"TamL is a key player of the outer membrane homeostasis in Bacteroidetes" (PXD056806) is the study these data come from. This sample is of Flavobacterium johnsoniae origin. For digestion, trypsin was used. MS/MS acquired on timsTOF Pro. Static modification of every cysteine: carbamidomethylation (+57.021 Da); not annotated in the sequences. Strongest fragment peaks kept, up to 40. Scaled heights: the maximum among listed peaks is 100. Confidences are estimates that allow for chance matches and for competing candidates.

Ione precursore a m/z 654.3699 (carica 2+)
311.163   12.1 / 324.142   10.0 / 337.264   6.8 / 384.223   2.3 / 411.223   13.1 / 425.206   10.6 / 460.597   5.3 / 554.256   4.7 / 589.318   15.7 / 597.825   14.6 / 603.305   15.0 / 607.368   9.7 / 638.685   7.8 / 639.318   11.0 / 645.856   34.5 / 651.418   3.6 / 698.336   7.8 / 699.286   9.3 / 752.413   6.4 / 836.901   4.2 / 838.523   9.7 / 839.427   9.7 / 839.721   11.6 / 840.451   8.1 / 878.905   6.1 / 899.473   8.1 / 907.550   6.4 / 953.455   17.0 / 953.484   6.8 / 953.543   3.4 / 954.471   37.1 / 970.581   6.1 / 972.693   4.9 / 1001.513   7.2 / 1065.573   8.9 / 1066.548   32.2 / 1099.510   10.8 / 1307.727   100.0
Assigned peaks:
ion	m/z
y3 +YSR	425.206
y5 +VD	639.318
y7 +SI	839.427
y8 +N	953.455
y9 +L	1066.548
y10++ +K	597.825
y10-NH3++	589.318
b3-H2O	337.264
b6-H2O	651.418
parent-NH3++	645.856
parent	1307.727
Best match: IKLNSIVDYSR, 99%
PTMs: none
Precursor mass error: +0.6 ppm
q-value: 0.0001
Order not fixed by the main ion series: S5-I6, V7-D8, Y9-R11